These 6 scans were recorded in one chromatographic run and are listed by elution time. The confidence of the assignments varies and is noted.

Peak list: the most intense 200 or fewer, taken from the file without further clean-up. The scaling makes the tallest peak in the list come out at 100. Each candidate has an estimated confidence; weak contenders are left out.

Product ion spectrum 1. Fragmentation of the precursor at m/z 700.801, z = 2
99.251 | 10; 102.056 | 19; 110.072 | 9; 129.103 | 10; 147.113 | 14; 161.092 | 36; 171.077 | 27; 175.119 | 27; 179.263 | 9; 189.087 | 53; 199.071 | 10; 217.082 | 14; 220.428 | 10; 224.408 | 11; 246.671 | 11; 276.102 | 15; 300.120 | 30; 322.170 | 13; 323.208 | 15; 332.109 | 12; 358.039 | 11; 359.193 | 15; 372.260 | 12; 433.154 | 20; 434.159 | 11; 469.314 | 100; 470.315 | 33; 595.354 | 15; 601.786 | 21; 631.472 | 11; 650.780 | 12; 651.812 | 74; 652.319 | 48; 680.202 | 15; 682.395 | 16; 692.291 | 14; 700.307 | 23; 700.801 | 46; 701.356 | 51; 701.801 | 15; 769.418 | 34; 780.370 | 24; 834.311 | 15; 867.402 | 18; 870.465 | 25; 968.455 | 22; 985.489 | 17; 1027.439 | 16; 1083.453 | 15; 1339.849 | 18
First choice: TSEDTSSGS(+79.97)PPKK, probability 98%
Calculated monoisotopic mass: 1399.5868 Da
Share of listed intensity explained: 71%
Fragment matches: 102.056 is imm(E), 129.103 is y1-H2O+, 147.113 is y1+, 161.092 is a2+, 171.077 is b2-H2O+, 189.087 is b2+, 199.071 is int(SE-H2O), 217.082 is int(SE), 300.120 is b3-H2O+, 323.208 is int(PPK), 332.109 is int(SED), 372.260 is y3+, 433.154 is b4+, 434.159 is b4+ 13C, 469.314 is y4+, 470.315 is y4+ 13C, 595.354 is y6-H3PO4+, 651.812 is p-H3PO4++, 652.319 is p-H3PO4++ 13C, 682.395 is y7-H3PO4+, 692.291 is p-NH3++, 700.801 is p++, 769.418 is y8-H3PO4+, 780.370 is y7+, 834.311 is b9-H3PO4+, 867.402 is y8+, 870.465 is y9-H3PO4+, 968.455 is y9+, 985.489 is y10-H3PO4+, 1083.453 is y10+

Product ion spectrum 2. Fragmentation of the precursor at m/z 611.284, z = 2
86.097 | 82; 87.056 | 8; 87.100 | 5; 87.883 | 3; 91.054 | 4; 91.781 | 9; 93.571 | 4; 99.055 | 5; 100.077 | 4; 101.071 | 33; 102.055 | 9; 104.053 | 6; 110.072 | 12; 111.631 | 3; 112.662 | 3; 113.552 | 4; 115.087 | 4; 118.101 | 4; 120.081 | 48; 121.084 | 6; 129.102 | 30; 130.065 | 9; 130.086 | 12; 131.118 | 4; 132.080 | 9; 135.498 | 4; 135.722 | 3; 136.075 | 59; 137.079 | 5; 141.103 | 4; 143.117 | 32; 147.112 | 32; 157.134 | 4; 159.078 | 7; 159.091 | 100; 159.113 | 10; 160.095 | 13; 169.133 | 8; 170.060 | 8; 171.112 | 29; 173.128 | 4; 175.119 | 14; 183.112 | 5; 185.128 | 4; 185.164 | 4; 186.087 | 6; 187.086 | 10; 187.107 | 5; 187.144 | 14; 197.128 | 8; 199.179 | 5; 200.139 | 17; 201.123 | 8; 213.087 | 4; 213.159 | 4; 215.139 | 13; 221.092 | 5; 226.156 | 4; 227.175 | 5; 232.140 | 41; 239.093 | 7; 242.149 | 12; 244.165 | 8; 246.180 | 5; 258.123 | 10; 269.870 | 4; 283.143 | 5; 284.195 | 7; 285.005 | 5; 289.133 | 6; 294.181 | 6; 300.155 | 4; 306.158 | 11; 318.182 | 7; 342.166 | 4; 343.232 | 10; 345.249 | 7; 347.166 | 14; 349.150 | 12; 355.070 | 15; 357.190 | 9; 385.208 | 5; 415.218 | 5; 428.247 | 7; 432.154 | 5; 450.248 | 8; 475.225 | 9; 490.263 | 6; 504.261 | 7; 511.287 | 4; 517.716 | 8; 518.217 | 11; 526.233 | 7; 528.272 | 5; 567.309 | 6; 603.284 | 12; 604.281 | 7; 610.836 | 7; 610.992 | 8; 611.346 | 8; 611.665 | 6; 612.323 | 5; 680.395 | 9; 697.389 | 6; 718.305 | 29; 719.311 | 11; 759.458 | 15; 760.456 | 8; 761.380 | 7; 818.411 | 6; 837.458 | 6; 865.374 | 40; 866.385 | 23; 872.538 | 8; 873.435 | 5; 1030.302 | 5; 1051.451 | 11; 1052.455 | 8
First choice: VAWFDQQN(+0.98)GR, probability 99%
Calculated monoisotopic mass: 1220.5574 Da
Share of listed intensity explained: 39%
Fragment matches: 101.071 is imm(Q), 120.081 is imm(F), 121.084 is imm(F) 13C, 143.117 is a2+, 159.091 is imm(W), 160.095 is imm(W) 13C, 171.112 is b2+, 175.119 is y1+, 232.140 is y2+, 347.166 is y3+, 357.190 is b3+, 475.225 is y4+, 504.261 is b4+, 517.716 is y8-NH3++, 518.217 is y8-NH3++ 13C, 526.233 is y8++, 603.284 is y5+, 604.281 is y5+ 13C, 718.305 is y6+, 719.311 is y6+ 13C, 865.374 is y7+, 866.385 is y7+ 13C, 1051.451 is y8+, 1052.455 is y8+ 13C

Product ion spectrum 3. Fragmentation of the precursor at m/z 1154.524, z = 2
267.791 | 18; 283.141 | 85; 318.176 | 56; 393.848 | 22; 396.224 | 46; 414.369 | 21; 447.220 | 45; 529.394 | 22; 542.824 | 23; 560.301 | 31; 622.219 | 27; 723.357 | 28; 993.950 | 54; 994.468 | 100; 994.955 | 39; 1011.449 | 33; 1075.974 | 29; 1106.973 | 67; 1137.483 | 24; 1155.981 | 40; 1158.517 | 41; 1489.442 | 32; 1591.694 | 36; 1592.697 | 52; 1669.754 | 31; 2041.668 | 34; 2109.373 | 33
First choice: unassigned

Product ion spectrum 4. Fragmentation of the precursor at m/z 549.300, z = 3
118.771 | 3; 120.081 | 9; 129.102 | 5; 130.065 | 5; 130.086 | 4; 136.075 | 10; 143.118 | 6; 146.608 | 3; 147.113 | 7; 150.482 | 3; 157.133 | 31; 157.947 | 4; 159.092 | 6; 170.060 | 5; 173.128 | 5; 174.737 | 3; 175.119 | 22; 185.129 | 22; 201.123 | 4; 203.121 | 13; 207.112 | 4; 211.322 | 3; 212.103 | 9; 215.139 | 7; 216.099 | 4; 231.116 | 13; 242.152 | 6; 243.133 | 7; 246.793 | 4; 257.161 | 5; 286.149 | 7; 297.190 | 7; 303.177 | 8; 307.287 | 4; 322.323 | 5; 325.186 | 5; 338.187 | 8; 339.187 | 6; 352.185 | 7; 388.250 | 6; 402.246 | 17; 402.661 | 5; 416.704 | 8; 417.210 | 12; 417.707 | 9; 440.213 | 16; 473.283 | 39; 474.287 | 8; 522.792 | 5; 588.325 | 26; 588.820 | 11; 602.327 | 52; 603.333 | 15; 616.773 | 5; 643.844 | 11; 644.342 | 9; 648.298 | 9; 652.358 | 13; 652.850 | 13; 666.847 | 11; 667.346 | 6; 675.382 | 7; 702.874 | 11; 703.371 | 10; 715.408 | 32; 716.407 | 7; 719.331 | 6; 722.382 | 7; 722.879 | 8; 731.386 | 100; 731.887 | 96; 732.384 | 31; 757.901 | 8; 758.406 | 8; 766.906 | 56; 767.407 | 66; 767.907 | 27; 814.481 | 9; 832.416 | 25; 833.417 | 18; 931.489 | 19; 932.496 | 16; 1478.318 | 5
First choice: LAGTQPLEVLEAVQR, carrying a sodium ion in place of a proton (+21.982 Da) at an undetermined site, probability 90%
Fragment matches: 157.133 is a2+, 175.119 is y1+, 185.129 is b2+, 215.139 is int(LE-CO), 242.152 is b3+, 243.133 is int(LE), 286.149 is y2-NH3+, 303.177 is y2+, 325.186 is b4-H2O+, 402.246 is y3+, 473.283 is y4+, 474.287 is y4+ 13C, 588.325 is y10++, 602.327 is y5+, 603.333 is y5+ 13C, 643.844 is y11-NH3++, 644.342 is y11-NH3++ 13C, 652.358 is y11++, 702.874 is y12++, 703.371 is y12++ 13C, 715.408 is y6+, 716.407 is y6+ 13C, 722.382 is y13-H2O++, 722.879 is y13-NH3++, 731.386 is y13++, 731.887 is y13++ 13C, 732.384 is y13++ 13C2, 757.901 is y14-H2O++, 758.406 is y14-H2O++ 13C, 766.906 is y14++, 767.407 is y14++ 13C, 767.907 is y14++ 13C2, 814.481 is y7+, 832.416 is b8+, 833.417 is b8+ 13C, 931.489 is b9+, 932.496 is b9+ 13C

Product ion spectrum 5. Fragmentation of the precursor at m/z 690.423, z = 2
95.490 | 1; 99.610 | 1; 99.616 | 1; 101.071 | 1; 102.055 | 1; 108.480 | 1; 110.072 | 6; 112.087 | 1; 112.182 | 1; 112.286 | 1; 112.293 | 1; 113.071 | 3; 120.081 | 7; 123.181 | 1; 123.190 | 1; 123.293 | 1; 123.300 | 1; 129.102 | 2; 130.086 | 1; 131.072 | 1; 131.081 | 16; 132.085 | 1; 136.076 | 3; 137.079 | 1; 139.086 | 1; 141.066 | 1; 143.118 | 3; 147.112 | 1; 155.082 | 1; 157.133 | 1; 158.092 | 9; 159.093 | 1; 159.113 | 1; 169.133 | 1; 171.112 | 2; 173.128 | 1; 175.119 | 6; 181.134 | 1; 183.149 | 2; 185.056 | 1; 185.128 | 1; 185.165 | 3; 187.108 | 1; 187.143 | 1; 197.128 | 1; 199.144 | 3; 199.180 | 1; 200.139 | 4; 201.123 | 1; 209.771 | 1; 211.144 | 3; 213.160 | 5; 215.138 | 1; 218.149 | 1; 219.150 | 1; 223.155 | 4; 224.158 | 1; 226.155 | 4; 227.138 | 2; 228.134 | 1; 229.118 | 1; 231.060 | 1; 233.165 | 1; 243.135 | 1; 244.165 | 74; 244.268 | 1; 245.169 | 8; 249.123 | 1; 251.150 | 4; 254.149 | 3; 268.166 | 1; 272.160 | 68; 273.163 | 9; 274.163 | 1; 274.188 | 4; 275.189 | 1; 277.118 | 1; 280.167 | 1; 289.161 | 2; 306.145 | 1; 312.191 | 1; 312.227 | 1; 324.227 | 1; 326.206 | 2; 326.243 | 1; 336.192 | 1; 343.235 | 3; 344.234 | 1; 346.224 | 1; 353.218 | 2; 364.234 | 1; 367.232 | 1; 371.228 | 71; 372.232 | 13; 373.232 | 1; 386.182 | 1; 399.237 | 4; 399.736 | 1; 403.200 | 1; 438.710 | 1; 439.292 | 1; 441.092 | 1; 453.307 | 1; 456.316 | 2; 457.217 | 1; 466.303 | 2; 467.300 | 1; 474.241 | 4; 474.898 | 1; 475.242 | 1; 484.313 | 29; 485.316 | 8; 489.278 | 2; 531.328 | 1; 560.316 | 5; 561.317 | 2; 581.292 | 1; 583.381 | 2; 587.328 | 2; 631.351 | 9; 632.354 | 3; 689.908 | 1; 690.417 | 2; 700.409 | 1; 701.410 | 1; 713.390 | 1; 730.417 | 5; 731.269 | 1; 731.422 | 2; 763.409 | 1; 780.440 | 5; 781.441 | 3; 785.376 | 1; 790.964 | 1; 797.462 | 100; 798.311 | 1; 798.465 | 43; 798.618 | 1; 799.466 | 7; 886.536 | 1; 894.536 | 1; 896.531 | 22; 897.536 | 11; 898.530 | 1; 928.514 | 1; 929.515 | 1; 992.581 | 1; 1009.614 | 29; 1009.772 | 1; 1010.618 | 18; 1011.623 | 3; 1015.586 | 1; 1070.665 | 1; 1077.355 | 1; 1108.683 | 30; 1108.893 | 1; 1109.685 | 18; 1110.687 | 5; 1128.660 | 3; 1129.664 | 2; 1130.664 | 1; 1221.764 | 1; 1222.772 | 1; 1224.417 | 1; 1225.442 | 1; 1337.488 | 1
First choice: (+57.02)-TLVLVPLLANNR, probability 45%; alternatively something else, probability 55%
Fragment matches: 112.087 is imm(R-NH3), 131.081 is a1+, 132.085 is a1+ 13C, 157.133 is int(LA-CO), 158.092 is y1-NH3+, 169.133 is int(VP-CO), 175.119 is y1+, 183.149 is int(PL-CO), 185.128 is int(LA), 185.165 is int(LV-CO), 197.128 is int(VP), 211.144 is int(PL), 213.160 is int(LV), 244.165 is a2+, 245.169 is a2+ 13C, 254.149 is b2-H2O+, 272.160 is b2+, 273.163 is b2+ 13C, 289.161 is y2+, 312.227 is int(VLV), 324.227 is int(PLL), 326.243 is int(LVL), 343.235 is a3+, 344.234 is a3+ 13C, 353.218 is b3-H2O+, 371.228 is b3+, 372.232 is b3+ 13C, 373.232 is b3+ 13C2, 386.182 is y3-NH3+, 399.237 is y7++, 399.736 is y7++ 13C, 403.200 is y3+, 456.316 is a4+, 457.217 is y4-NH3+, 466.303 is b4-H2O+, 474.241 is y4+, 475.242 is y4+ 13C, 484.313 is b4+, 485.316 is b4+ 13C, 583.381 is b5+, 587.328 is y5+, 690.417 is p++, 700.409 is y6+, 701.410 is y6+ 13C, 780.440 is y7-NH3+, 781.441 is y7-NH3+ 13C, 797.462 is y7+, 798.465 is y7+ 13C, 799.466 is y7+ 13C2, 896.531 is y8+, 897.536 is y8+ 13C, 992.581 is y9-NH3+, 1009.614 is y9+, 1010.618 is y9+ 13C, 1011.623 is y9+ 13C2, 1108.683 is y10+, 1109.685 is y10+ 13C, 1110.687 is y10+ 13C2, 1221.764 is y11+, 1222.772 is y11+ 13C

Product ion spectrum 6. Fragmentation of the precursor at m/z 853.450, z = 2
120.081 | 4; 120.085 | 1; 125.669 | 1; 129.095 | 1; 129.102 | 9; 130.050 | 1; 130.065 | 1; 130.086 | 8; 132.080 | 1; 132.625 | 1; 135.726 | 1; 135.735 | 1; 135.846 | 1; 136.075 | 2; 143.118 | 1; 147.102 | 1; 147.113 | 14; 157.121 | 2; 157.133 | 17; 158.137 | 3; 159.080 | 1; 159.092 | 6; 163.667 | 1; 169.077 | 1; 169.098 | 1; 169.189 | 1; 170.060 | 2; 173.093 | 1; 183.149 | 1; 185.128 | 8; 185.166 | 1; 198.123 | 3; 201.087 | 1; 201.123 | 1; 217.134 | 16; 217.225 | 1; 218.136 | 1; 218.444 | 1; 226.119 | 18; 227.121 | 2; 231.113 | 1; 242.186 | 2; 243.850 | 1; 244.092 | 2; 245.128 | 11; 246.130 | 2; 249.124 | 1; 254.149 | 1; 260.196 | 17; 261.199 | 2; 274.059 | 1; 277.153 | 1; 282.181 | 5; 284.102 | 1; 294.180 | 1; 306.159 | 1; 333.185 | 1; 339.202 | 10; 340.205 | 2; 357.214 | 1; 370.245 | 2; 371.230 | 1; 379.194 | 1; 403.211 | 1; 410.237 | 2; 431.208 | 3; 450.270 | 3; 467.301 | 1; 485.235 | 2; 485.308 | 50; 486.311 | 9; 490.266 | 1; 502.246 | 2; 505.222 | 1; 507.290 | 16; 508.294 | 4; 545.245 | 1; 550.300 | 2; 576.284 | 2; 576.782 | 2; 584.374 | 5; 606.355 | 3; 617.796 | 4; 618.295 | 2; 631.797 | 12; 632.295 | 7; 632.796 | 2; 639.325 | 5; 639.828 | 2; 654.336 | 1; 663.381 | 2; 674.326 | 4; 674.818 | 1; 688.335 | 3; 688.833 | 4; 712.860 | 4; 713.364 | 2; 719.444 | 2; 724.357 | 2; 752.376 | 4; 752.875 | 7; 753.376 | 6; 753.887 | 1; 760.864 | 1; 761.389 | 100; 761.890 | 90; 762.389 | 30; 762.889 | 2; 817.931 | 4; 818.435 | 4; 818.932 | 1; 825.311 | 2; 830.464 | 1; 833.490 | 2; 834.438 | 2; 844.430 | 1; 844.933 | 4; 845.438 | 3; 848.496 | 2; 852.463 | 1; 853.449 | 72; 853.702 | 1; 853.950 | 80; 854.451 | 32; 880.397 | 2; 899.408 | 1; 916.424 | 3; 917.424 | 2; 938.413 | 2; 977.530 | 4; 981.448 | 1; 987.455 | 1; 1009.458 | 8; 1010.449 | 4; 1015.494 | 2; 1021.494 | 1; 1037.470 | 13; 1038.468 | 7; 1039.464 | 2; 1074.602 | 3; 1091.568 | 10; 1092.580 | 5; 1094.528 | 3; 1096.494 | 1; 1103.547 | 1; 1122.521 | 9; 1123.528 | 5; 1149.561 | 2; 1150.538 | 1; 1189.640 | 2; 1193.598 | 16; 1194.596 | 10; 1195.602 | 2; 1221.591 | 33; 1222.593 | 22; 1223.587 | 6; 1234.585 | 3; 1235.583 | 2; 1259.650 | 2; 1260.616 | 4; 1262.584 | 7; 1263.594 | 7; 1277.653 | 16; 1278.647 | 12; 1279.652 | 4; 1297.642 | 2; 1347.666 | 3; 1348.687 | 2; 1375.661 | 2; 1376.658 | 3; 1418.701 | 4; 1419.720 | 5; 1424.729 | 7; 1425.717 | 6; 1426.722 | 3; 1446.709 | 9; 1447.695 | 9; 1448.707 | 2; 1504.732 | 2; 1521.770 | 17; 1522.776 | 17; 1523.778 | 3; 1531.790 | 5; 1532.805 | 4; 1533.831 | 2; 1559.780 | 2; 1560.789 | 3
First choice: unknown

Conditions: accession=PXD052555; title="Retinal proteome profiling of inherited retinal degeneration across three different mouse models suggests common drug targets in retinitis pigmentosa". organism=Mus musculus. Retinal proteomes of inherited retinal degeneration mouse models were compared with age- and sex-matched wild-type mice to find shared disease pathways and possible drug targets in retinitis pigmentosa. This set holds the rd10 cohort reared in darkness to postnatal day 28, then moved to cyclic light and sampled at postnatal day 38, with 6 rd10 and 6 wild-type retinas analysed by data-dependent acquisition. Experimental condition: material: retina; genotype: wild type; health: healthy; time: postnatal day 38; setting: dark rearing to postnatal day 28, then cyclic light rearing for 9 days; sex: female. The enzyme used for digestion was trypsin. Spectra were acquired by HCD fragmentation; the instrument was Q Exactive.